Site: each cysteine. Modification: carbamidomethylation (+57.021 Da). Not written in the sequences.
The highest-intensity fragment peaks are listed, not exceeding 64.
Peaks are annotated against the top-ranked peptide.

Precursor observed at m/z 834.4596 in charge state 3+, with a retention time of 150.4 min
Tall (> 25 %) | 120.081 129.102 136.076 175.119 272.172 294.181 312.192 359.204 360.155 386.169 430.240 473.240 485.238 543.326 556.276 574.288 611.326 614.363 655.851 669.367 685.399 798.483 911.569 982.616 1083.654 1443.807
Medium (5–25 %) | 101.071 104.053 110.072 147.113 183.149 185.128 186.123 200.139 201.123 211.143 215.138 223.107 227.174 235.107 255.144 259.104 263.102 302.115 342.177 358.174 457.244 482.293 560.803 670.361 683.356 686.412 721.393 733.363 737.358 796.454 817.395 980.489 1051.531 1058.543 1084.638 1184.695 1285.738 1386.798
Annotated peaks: int(PLT-H2O) (294.181), y7 (685.399), y3 (359.204), y8 (798.483), b5-H2O (556.276), y6 (614.363), b3 (360.155), immonium Y (136.076), y4 (430.240), y5 (543.326), y9 (911.569), int(PLT) (312.192), y2 (272.172), y15 (1443.807), y1 (175.119), b6-H2O (669.367), y11 (1083.654), y10 (982.616), b4 (473.240), b5 (574.288), int(PL) (211.143), y13 (1285.738), int(PL-CO) (183.149), int(GSN) (259.104), b10 (1058.543), y12 (1184.695), y2-NH3 (255.144), int(AI) (185.128), int(PLTLG) (482.293), a2 (235.107), y3-NH3 (342.177), int(IL) (227.174), b2 (263.102), int(LT) (215.138), y14 (1386.798)
Suggested sequence: (fo)-AYPLTLGSNIGTTTTAILAALASPR - 0.90
Mods: formylation on the N-terminus; Elemental formula: C111H185N29O36; Calculated mass: 2500.3537 Da; Share of listed intensity explained: 73%; Bonds covered: 19 of 24; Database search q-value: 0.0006; Precursor neutral mass: 2500.357 Da; Order not fixed by the main ion series: A1-Y2, L6-I10

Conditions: Sample source (organism): Mus musculus. Sample details: genotype: wild type; material: kidney; extract: integral membrane fraction (carbonate-extracted); time: adult. The proteins underwent trypsin digestion.